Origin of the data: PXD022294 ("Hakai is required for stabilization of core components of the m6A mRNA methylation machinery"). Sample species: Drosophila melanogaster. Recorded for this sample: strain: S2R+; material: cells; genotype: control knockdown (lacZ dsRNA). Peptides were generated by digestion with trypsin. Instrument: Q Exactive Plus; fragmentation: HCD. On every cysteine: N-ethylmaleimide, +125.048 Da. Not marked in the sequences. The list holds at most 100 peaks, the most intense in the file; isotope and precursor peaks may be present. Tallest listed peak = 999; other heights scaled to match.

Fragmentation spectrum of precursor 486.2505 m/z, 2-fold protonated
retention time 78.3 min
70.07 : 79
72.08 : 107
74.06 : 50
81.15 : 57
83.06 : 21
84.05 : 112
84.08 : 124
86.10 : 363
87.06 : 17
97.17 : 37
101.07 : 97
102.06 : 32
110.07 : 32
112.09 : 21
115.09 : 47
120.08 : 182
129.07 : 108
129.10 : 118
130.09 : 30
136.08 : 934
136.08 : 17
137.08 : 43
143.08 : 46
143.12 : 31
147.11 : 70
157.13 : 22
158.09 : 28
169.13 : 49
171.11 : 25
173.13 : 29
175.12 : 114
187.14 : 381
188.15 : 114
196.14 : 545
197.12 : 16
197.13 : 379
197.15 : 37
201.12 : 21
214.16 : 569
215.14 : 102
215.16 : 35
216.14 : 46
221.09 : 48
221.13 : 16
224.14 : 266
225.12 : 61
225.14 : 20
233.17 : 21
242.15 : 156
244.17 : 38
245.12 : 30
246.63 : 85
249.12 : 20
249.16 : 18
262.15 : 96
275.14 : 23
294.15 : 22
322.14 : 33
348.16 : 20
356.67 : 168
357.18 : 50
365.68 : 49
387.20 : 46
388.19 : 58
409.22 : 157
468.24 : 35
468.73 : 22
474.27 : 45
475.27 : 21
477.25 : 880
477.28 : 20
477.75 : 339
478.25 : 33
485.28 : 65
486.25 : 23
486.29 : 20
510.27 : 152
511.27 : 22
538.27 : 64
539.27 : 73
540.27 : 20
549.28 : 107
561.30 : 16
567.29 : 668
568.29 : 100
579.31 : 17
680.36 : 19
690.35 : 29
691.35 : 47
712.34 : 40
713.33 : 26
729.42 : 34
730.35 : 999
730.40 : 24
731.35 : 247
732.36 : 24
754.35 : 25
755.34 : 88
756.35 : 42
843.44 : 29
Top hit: QIYGTFSR, firm
Mods: none
Chemical formula: C44H66N12O13
Calculated mass: 970.4872 Da
Matched intensity: 68%
Bonds covered: 7 of 7
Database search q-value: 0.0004
Precursor neutral mass: 970.486 Da
Stretches of unproven order: none
Peak annotations: 74.06 immonium T, 84.05 immonium Q-NH3, 86.10 immonium L/I, 101.07 a1, 112.09 immonium R-NH3, 120.08 immonium F, 136.08 immonium Y, 137.08 immonium Y 13C, 158.09 y1-NH3, 175.12 y1, 214.16 a2, 215.16 a2 13C, 221.09 internal YG, 221.13 internal TF-CO, 224.14 b2-H2O, 225.12 b2-NH3, 225.14 b2-H2O 13C, 242.15 b2, 245.12 y2-NH3, 246.63 y4-H2O(2+), 249.12 internal TF, 262.15 y2, 275.14 y5-H2O(2+), 322.14 internal YGT, 356.67 y6-H2O(2+), 357.18 y6-H2O(2+) 13C, 365.68 y6(2+), 387.20 b3-H2O, 388.19 b3-NH3, 409.22 y3, 477.25 precursor-H2O(2+), 477.75 precursor-H2O(2+) 13C, 478.25 precursor-H2O(2+) 13C2, 486.25 precursor(2+), 510.27 y4, 511.27 y4 13C, 549.28 y5-H2O, 567.29 y5, 568.29 y5 13C, 712.34 y6-H2O, 713.33 y6-NH3, 730.35 y6, 731.35 y6 13C, 732.36 y6 13C2, 843.44 y7